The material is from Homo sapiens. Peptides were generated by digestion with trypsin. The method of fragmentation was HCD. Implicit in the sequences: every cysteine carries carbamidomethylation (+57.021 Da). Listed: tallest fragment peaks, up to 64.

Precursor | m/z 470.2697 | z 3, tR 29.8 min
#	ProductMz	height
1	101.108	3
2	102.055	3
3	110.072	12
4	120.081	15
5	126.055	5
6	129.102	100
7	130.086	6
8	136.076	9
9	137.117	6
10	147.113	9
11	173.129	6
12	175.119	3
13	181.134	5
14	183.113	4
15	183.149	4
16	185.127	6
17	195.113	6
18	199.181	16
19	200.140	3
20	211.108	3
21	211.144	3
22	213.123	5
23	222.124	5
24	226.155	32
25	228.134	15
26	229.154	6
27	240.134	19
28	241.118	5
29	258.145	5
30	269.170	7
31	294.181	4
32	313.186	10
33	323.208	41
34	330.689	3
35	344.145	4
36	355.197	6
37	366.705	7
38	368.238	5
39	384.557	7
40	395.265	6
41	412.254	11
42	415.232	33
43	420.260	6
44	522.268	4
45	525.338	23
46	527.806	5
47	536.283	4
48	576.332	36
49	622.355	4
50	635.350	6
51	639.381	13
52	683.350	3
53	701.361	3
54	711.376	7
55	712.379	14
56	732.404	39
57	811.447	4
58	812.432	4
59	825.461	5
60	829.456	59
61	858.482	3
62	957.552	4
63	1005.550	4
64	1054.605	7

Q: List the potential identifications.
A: KEPPKPPLNNFK (99%)

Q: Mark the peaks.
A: 147.11 [y1] | 294.18 [y2] | 522.27 [y4] | 635.35 [y5] | 732.40 [y6] | 366.71 [y6^2] | 829.46 [y7] | 415.23 [y7^2] | 957.55 [y8] | 1054.61 [y9] | 527.81 [y9^2] | 576.33 [y10^2] | 384.56 [y10^3] | 258.15 [b2] | 355.20 [b3] | 129.10 [y1-H2O] | 130.09 [y1-NH3] | 812.43 [y7-NH3] | 240.13 [b2-H2O] | 241.12 [b2-NH3] | 330.69 [b6-NH3^2] | 101.11 [a1] | 323.21 [internal PPK] | 420.26 [internal PPKP] | 536.28 [internal PPLNN] | 683.35 [internal PPLNNF] | 102.06 [Imm-E] | 120.08 [Imm-F]